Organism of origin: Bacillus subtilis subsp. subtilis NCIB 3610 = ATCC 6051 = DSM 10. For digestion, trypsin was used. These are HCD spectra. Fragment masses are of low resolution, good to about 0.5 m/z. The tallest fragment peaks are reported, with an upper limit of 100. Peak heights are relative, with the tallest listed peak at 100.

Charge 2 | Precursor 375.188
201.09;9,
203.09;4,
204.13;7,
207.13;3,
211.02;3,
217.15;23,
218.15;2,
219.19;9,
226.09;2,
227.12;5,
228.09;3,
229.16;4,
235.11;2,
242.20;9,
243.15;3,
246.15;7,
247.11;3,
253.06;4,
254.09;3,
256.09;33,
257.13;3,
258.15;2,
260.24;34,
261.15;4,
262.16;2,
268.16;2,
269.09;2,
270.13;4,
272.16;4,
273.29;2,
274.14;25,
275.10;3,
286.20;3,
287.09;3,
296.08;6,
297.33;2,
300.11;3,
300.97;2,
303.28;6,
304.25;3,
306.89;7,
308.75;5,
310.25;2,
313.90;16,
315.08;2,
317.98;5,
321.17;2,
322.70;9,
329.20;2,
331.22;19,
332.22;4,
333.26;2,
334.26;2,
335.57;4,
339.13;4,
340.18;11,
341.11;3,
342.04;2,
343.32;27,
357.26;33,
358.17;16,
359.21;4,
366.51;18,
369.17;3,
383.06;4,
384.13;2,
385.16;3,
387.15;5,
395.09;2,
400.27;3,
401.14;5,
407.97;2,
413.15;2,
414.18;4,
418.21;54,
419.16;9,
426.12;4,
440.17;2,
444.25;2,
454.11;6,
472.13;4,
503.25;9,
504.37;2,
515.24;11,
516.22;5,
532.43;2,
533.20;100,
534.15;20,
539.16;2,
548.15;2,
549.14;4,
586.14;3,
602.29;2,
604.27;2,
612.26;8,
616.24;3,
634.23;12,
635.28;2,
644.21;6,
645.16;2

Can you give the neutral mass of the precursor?
The expression (m/z − 1.00728) × 2 evaluates to 748.361 Da.

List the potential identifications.
1. DTDSALK	99%

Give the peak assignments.
217.15 [b2], 242.20 [y2-H2O], 260.24 [y2], 331.22 [y3], 366.51 [parent-H2O++], 418.21 [y4], 515.24 [y5-H2O], 533.20 [y5], 534.15 [y5 M+1], 634.23 [y6], 635.28 [y6 M+1]

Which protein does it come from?
Iron-sulfur cluster assembly protein SufB (sufB, O32162), residues 145 to 151.